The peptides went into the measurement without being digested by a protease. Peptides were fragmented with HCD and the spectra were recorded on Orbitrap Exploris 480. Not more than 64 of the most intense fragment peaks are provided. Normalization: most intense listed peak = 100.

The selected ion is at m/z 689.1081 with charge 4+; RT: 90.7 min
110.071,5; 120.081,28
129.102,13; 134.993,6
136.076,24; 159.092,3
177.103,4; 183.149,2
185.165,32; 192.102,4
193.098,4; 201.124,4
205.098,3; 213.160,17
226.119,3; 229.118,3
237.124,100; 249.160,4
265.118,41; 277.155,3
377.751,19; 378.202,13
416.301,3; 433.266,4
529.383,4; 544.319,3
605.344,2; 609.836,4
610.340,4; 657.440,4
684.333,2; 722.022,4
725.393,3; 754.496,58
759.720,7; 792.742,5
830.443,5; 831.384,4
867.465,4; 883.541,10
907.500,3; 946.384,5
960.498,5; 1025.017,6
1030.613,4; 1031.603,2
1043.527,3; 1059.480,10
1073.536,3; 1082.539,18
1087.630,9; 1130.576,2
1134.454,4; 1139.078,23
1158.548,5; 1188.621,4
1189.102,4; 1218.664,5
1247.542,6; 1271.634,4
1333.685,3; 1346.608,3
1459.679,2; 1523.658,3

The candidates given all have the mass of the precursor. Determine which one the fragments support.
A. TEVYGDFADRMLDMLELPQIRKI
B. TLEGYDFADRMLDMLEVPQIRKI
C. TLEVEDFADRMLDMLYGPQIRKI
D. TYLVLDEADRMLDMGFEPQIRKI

Choice D, TYLVLDEADRMLDMGFEPQIRKI.

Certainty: 0.99
Fragment annotation:
y3 416.301
y4 529.383
y5 657.440
y6 754.496
y6²⁺ 377.751
y7 883.541
y8 1030.613
y9 1087.630
y9²⁺ 544.319
y10 1218.664
y10²⁺ 609.836
y11 1333.685
y14²⁺ 867.465
y16²⁺ 960.498
y17²⁺ 1025.017
y18²⁺ 1082.539
y18³⁺ 722.022
y19²⁺ 1139.078
y19³⁺ 759.720
y20²⁺ 1188.621
y20³⁺ 792.742
y21³⁺ 830.443
b2 265.118
b3 378.202
y7-H2O²⁺ 433.266
y18-H2O²⁺ 1073.536
y19-NH3²⁺ 1130.576
a2 237.124
internal-GF-CO 177.103
internal-LV-CO 185.165
internal-LD-CO 201.124
internal-GF 205.098
internal-LV 213.160
internal-PQ 226.119
internal-LD 229.118
internal-YL-CO 249.160
internal-YL 277.155
Imm-F 120.081
Imm-Y 136.076
y10²⁺ 13C 610.340